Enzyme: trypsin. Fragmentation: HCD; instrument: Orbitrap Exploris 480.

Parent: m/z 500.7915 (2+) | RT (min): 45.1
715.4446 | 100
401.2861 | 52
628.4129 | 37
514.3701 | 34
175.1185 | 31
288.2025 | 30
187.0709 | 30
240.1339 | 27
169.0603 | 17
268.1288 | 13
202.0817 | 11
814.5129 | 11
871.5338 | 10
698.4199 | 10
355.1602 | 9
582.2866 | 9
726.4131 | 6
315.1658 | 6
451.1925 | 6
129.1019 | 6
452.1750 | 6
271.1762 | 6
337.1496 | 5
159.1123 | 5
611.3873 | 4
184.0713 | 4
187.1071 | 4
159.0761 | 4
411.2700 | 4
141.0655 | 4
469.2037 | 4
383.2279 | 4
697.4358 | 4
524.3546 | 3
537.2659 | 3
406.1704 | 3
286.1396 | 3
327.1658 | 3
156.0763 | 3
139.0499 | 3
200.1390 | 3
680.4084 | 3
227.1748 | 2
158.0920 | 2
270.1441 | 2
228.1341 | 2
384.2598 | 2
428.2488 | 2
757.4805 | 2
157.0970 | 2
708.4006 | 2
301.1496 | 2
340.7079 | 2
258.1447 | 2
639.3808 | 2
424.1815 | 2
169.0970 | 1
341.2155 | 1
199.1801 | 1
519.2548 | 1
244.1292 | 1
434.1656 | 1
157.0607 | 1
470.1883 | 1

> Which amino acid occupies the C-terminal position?
R (arginine).

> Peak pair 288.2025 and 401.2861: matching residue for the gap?
gap=113.0836; residue=leucine or isoleucine (L/I); residue mass=113.0841

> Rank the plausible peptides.
EGVSNIILR
ID confidence: 99%

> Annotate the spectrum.
y(6)	715.4446
y(3)	401.2861
y(5)	628.4129
y(4)	514.3701
y(1)	175.1185
y(2)	288.2025
b(2)	187.0709
b(2)-H2O	169.0603
b(3)-H2O	268.1288
internal SN	202.0817
y(7)	814.5129
y(8)	871.5338
y(6)-NH3	698.4199
b(4)-H2O	355.1602
b(6)-H2O	582.2866
internal SNI	315.1658
internal GV-CO	129.1019
y(2)-NH3	271.1762
internal VS-CO	159.1123
y(5)-NH3	611.3873
internal SN-H2O	184.0713
internal VS	187.1071
a(2)	159.0761
b(5)-H2O	469.2037
y(6)-H2O	697.4358
b(3)	286.1396
internal NI-CO	200.1390
internal II	227.1748
y(1)-NH3	158.0920
internal NI	228.1341
y(3)-NH3	384.2598
internal SNII	428.2488
internal GV	157.0970
internal VSN	301.1496
a(3)	258.1447
internal VS-H2O	169.0970
internal NII	341.2155
internal II-CO	199.1801
internal GVS	244.1292
b(5)-NH3	470.1883

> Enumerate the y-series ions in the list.
y1, y2, y3, y4, y5, y6, y7 and y8.

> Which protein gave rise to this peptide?
MATH domain-containing protein (HID58_031967, A0ABQ8BWT5, Brassica napus), residues 632 to 640 (other genes whose proteins hold it: 3).